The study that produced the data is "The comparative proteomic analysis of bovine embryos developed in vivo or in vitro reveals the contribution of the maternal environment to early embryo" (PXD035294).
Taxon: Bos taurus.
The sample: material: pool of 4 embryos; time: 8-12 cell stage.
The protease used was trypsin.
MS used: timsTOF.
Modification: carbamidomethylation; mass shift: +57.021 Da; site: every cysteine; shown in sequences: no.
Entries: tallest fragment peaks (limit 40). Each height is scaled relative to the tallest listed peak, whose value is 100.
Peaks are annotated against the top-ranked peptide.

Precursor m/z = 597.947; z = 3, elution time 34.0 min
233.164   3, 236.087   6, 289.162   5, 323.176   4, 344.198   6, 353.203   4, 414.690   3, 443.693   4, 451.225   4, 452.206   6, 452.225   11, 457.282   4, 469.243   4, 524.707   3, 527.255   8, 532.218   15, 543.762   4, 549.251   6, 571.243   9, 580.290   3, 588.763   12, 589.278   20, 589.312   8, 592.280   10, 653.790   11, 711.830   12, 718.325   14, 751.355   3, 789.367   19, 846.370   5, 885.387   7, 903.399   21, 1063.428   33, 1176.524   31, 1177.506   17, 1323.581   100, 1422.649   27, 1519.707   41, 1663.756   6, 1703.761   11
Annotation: y10 at 1323.581; y12 at 1519.707; y8 at 1063.428; y9 at 1176.524; y11 at 1422.649; y7 at 903.399; y4 at 589.278; y8(2+) at 532.218; y5 at 718.325; y9(2+) at 588.763; y11(2+) at 711.830; y15-NH3 at 1703.761; y3 at 452.225; y10-NH3(2+) at 653.790; prec-NH3(3+) at 592.280; y7-H2O at 885.387; y14 at 1663.756; y7(2+) at 452.206; int PVF at 344.198; y6 at 846.370; y2 at 289.162; y7-NH3(2+) at 443.693; b6-H2O at 451.225; b6 at 469.243; int PVFL at 457.282; y12-H2O(2+) at 751.355; y6-H2O(2+) at 414.690
Hits: {"AGSGPVFLCGQEHYNR": "99%"}
Molecular formula: C77H114N24O24S
Backbone bonds with an ion: 12 of 15
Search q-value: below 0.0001
Protein: Nucleoplasmin-2 (NPM2, D2DSG3)
Organism: Bos taurus
Order not fixed by the main ion series: A1-G2, S3-G4, N15-R16